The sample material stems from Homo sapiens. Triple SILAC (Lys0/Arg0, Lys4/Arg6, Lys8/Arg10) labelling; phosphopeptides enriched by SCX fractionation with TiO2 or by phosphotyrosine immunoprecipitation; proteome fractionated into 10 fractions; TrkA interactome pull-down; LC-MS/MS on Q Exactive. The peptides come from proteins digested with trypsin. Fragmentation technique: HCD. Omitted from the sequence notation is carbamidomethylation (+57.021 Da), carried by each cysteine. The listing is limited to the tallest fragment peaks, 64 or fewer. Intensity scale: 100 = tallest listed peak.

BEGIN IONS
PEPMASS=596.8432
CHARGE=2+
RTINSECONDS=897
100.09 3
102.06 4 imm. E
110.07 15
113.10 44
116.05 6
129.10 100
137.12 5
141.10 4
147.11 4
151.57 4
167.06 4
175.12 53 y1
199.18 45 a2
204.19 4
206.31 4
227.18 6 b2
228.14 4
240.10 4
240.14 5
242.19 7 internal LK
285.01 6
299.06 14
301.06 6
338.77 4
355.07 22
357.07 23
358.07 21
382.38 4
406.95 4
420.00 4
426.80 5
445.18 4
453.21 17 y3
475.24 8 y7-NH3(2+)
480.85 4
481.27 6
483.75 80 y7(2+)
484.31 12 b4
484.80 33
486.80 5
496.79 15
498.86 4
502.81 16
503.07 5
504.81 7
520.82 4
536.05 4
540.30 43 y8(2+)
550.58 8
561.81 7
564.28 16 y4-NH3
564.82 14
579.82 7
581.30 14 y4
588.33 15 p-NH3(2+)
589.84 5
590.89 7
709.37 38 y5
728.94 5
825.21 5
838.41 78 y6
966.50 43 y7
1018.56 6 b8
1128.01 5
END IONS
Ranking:
1. LLKEQKYDR (0.99)
Bond coverage: 7 of 8 | Protein match: NEDD8-activating enzyme E1 regulatory subunit (NAE1, Q13564) | Position in protein: 7-15 | Organism: Homo sapiens | Observed mass: 1191.672 Da | Order taken from the database: Y7-D8